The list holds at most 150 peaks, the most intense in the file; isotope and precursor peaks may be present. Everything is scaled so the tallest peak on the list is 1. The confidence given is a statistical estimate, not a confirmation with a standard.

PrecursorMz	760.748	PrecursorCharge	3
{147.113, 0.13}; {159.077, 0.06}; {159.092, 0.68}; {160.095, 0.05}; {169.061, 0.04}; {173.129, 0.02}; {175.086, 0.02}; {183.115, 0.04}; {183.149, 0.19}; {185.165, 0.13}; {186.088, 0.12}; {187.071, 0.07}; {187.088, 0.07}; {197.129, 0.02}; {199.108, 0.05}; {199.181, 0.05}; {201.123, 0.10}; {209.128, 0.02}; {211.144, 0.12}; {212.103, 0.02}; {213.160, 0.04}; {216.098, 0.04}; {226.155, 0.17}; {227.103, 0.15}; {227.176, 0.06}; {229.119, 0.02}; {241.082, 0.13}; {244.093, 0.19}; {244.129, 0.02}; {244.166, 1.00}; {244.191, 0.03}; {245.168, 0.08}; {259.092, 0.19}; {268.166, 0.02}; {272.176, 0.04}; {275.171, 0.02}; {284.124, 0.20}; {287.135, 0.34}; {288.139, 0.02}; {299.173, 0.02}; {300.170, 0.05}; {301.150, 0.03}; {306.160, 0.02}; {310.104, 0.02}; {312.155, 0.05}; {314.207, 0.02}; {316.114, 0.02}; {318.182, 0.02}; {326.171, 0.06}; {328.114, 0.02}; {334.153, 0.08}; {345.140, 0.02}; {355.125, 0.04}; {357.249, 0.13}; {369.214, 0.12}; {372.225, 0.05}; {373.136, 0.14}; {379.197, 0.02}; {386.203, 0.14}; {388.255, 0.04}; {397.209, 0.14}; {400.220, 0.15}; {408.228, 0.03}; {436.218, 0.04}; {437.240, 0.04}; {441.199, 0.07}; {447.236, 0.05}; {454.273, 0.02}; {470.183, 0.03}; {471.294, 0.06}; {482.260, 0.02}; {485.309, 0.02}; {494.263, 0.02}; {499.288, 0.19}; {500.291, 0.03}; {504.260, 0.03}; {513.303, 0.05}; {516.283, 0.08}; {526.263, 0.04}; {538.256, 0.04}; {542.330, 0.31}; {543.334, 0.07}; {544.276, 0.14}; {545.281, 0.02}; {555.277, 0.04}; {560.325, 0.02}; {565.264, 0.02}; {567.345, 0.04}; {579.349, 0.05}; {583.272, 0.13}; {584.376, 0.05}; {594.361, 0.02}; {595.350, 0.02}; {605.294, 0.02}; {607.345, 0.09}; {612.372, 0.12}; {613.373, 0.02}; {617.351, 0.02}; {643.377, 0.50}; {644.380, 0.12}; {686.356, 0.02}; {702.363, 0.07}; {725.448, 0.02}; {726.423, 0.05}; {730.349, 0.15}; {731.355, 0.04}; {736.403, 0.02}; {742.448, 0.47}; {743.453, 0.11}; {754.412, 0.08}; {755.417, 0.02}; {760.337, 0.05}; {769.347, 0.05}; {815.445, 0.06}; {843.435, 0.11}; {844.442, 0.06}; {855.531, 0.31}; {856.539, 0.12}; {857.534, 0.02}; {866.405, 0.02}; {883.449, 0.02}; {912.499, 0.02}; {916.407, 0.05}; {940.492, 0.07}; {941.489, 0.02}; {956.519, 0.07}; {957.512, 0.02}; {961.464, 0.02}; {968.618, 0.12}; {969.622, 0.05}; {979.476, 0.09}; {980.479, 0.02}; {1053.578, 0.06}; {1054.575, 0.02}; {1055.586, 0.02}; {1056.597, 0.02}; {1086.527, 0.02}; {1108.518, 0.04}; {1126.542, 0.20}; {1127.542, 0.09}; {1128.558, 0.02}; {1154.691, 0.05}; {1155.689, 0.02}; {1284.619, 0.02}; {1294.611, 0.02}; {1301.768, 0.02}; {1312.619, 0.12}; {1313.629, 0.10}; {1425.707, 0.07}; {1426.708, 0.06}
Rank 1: GGEEPLPEGLFWLLVTGQIPK (99%)
Mods: none | Chemical formula: C108H166N24O30 | Calculated mass: 2279.2202 Da | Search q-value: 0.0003 | Species: Equus caballus | Observed mass: 2279.222 Da | Residues the ladder does not order: G1-E3, P7-L10
Fragment matches: y1 = 147.113, y2 = 244.166, y3 = 357.249, y4 = 485.309, y5 = 542.330, y6 = 643.377, y7 = 742.448, y8 = 855.531, y9 = 968.618, y10 = 1154.691, y11 = 1301.768, b3 = 244.093, b4 = 373.136, b5 = 470.183, b6 = 583.272, b10 = 979.476, b11 = 1126.542, b12 = 1312.619, b13 = 1425.707, y2-H2O = 226.155, b4-H2O = 355.125, b6-H2O = 565.264, b10-H2O = 961.464, b12-H2O = 1294.611, a3 = 216.098, a4 = 345.140, a6 = 555.277, a12 = 1284.619, int(TG) = 159.077, int(GE-H2O) = 169.061, int(VT-CO) = 173.129, int(VT-H2O) = 183.115, int(PL-CO) = 183.149, int(LV-CO) = 185.165, int(GQ) = 186.088, int(GE) = 187.071, int(EP-CO) = 199.108, int(LL-CO) = 199.181, int(VT) = 201.123, int(PL) = 211.144, int(LV) = 213.160, int(EP) = 227.103, int(LL) = 227.176, int(EE-H2O) = 241.082, int(EE) = 259.092, int(WL-CO) = 272.176, int(PEG) = 284.124, int(TGQ) = 287.135, int(GQI) = 299.173, int(WL) = 300.170, int(FW-CO) = 306.160, int(LVT) = 314.207, int(GEE) = 316.114, int(GLF) = 318.182, int(FW) = 334.153, int(VTGQ) = 386.203, int(LPEG) = 397.209, int(TGQI) = 400.220, int(EPLP) = 437.240, int(LFW) = 447.236, int(PLPEG) = 494.263, int(GLFW) = 504.260, int(PEGLF) = 544.276, int(LFWL) = 560.325, int(PLPEGL) = 607.345, W immonium = 159.092, W immonium isotope = 160.095, y2 isotope = 245.168, int(TGQ) isotope = 288.139, y5 isotope = 543.334, int(PEGLF) isotope = 545.281, y6 isotope = 644.380, y7 isotope = 743.453, y8 isotope = 856.539, y9 isotope = 969.622, b10 isotope = 980.479, b11 isotope = 1127.542, y10 isotope = 1155.689, b12 isotope = 1313.629, b13 isotope = 1426.708

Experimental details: Source species: Equus caballus. The study examines systemic proteome changes in early equine pregnancy by comparing blood plasma from pregnant and non-pregnant Thoroughbred mares at day 14 after ovulation. Plasma results were aligned with proteomes of uterine fluid (histotroph) and conceptus yolk sac fluid from 14-day pregnant mares. The digest was prepared with trypsin. Which fragmentation method? HCD.